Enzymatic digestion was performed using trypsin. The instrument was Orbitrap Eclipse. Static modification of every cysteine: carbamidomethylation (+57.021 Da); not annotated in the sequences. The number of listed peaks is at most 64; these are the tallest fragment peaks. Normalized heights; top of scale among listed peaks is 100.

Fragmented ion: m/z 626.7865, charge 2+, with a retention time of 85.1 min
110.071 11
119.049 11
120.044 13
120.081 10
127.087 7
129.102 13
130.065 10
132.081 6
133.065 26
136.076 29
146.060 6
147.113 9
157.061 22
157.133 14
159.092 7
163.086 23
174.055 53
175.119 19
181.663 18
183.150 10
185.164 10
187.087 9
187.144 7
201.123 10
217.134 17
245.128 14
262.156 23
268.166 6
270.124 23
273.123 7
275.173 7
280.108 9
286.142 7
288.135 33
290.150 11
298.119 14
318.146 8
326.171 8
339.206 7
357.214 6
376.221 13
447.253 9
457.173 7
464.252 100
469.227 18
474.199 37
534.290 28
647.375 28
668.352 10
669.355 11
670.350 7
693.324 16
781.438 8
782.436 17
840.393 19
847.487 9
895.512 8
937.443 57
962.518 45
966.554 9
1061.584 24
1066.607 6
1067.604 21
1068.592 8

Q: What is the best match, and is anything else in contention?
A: EWPFNDPGYK
Assignment confidence: almost certain, 99%
Lower-ranked matches: none close

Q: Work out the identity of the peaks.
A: imm(F) (120.08), y1-H2O (129.10), imm(Y) (136.08), y1 (147.11), imm(W) (159.09), a2 (288.14), b2-H2O (298.12), int(PGY) (318.15), y4 (464.25), y8 2+ (469.23), int(PFND) (474.20), y6 (693.32), y7 (840.39), y8 (937.44)
Probably co-isolated: AITALLNLEHR (2+), giving y1 (175.12), b4 (357.21), y5 (668.35), y6 (781.44), y9 (1066.61)